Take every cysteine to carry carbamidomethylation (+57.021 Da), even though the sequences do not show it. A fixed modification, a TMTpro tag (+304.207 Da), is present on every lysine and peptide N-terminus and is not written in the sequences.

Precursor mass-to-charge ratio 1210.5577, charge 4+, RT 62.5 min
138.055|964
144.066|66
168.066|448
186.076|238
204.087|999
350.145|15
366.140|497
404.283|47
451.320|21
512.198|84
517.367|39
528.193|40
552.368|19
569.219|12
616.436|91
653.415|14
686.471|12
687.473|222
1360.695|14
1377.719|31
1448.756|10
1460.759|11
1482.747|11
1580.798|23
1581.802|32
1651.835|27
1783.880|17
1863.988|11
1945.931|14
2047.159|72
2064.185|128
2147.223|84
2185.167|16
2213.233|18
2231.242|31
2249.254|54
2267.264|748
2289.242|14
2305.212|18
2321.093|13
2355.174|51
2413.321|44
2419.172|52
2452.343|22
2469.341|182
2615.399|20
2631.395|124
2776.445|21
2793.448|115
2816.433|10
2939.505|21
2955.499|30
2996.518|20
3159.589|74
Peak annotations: 451.320 y1, 552.368 y2, 653.415 y3, 1377.719 y10, 1448.756 y11, 404.283 b1, 517.367 b2, 616.436 b3, 687.473 b4, 1360.695 y10-NH3, 138.055 ox HexNAc fragment, 144.066 ox HexNAc fragment, 168.066 ox HexNAc-2H2O, 186.076 ox HexNAc-H2O, 204.087 ox HexNAc, 366.140 ox HexHexNAc, 512.198 ox HexHexNAcFuc, 528.193 ox Hex2HexNAc, 2064.185 Y0, 2267.264 Y1, 2413.321 Y1+Fuc
Putative IDs: {"VLVAPPSEEANTTK, glycosylated (about 2774 Da of glycan, composition uncertain), taking the precursor as the M+1 isotope peak": "90%"}
Observed mass: 4838.202 Da

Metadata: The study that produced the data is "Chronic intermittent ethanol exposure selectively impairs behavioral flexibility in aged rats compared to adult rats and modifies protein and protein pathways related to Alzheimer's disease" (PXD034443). Sampled organism(s): Rattus norvegicus. Recorded for this sample: material: hippocampus; time: young adult (8 weeks old at start); tmt mix: ethanol gavage and water gavage rats; fraction: 2. Proteolysis was carried out with trypsin. Spectrometer: Q Exactive HF.